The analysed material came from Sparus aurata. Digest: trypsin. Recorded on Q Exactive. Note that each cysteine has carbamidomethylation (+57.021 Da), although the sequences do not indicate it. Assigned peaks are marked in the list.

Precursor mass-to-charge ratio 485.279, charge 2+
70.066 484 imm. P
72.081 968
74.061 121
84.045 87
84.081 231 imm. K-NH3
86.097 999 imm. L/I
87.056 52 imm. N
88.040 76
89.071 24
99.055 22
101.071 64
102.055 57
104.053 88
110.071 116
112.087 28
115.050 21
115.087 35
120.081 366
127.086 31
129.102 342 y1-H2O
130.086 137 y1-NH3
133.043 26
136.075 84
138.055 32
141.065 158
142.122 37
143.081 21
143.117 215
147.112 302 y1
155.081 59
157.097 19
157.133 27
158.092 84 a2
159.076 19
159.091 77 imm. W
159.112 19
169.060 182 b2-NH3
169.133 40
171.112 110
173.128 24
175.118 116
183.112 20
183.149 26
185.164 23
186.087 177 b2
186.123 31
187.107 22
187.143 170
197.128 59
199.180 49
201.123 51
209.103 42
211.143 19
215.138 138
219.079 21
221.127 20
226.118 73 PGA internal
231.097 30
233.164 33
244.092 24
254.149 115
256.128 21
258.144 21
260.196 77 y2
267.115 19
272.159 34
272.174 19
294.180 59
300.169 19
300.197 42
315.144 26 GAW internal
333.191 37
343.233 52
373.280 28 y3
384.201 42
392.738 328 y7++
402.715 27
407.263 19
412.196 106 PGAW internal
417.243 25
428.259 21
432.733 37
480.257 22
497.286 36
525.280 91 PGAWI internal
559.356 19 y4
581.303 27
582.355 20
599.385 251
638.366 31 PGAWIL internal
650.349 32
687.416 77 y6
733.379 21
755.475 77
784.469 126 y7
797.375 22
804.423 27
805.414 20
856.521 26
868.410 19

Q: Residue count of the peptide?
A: Peptide length = 9 residues.

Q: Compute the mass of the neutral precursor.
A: Mass (neutral) 968.543 Da, computed as (m/z − 1.00728) × 2.

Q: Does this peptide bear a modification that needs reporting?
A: The answer is no.

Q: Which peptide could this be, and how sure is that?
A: ANPGAWILK
Confidence in the match: confident
Probable second peptide in the scan: LTGVPTLLR/2 at m/z 485.31, with y1 175.118, b2 215.138, b3 272.159, y5 599.385, y7 755.475, y8 856.521